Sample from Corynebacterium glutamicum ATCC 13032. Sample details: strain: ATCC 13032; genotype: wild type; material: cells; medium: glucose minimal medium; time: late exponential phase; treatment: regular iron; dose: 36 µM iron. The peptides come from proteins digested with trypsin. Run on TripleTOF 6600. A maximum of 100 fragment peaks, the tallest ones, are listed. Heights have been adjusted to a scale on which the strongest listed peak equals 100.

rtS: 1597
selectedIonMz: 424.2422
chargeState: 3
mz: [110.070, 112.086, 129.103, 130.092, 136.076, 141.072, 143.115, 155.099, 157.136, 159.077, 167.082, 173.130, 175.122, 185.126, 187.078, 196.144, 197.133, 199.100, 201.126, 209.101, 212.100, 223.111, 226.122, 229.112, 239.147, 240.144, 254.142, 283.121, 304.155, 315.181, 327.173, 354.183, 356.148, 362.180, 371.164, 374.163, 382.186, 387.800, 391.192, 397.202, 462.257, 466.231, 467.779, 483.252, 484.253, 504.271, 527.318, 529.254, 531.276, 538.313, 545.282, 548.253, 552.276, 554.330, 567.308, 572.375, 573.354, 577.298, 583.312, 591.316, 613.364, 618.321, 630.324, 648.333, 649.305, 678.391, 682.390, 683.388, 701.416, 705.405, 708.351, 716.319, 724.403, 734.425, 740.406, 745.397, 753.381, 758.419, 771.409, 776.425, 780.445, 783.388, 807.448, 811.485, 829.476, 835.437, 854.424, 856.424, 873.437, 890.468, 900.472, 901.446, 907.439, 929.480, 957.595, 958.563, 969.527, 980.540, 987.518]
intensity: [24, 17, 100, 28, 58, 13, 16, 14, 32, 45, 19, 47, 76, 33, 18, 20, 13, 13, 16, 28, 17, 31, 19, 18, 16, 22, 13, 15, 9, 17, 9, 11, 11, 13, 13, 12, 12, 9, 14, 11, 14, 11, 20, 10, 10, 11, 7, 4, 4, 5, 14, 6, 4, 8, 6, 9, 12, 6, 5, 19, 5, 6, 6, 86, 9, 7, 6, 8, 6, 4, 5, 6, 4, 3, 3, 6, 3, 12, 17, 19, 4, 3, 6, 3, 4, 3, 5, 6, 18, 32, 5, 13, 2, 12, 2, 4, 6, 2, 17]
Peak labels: 112.086 imm(R-NH3), 157.136 a2, 175.122 y1, 185.126 b2, 374.163 y3-NH3, 391.192 y3, 484.253 internal PNKGS, 504.271 y4, 591.316 y5, 630.324 y6-H2O, 648.333 y6, 758.419 y7-H2O, 776.425 y7, 873.437 y8-NH3, 890.468 y8, 969.527 y9-H2O, 987.518 y9
Shortlist: {"IAVPNKGSLSER": "very strong, 99%"}
Mods: none
Molecular formula: C54H95N17O18
Calculated mass: 1269.7041 Da
Mass error: +0.5 ppm
Intensity explained: 28%
Backbone bonds with an ion: 9 of 11
Species: Corynebacterium glutamicum
Order not shown by the fragments: I1-A2, S10-E11